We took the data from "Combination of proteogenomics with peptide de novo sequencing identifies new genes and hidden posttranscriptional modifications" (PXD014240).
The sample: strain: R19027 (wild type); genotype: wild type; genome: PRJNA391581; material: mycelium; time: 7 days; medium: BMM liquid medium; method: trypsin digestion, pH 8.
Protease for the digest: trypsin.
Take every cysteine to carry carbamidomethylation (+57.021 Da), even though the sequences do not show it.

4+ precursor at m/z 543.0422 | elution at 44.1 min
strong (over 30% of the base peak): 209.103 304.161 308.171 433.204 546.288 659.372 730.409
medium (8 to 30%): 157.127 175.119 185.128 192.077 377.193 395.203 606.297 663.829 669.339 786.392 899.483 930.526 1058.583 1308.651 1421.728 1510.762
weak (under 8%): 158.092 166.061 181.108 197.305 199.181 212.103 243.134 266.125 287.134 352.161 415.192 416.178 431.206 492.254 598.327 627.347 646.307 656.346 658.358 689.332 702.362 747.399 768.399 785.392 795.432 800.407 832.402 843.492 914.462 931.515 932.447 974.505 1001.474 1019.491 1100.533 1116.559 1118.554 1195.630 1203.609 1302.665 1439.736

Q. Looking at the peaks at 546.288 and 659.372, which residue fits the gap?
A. Between the peaks lies a gap of 113.084, matching leucine or isoleucine (L/I), for which the residue mass is 113.084.

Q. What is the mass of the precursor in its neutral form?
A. That works out to 2168.140 Da: (m/z − 1.00728) × 4.

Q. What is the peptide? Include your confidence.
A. AHVSPNTGPIHQSIAILEER
Posterior probability: 0.99

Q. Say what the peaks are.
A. 175.119 = y1 | 304.161 = y2 | 433.204 = y3 | 546.288 = y4 | 659.372 = y5 | 730.409 = y6 | 843.492 = y7 | 930.526 = y8 | 1058.583 = y9 | 598.327 = y10^2 | 209.103 = b2 | 308.171 = b3 | 395.203 = b4 | 492.254 = b5 | 606.297 = b6 | 974.505 = b10 | 663.829 = b13^2 | 1439.736 = b14 | 1510.762 = b15 | 158.092 = y1-NH3 | 287.134 = y2-NH3 | 415.192 = y3-H2O | 416.178 = y3-NH3 | 377.193 = b4-H2O | 689.332 = b7-H2O | 1308.651 = b13-H2O | 1421.728 = b14-H2O | 181.108 = a2 | 185.128 = internal IA | 212.103 = internal PN | 243.134 = internal LE | 266.125 = internal HQ

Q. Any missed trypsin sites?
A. Count: 0.

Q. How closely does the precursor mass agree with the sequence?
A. The m/z calculates to 543.0407, so the error is +2.7 ppm.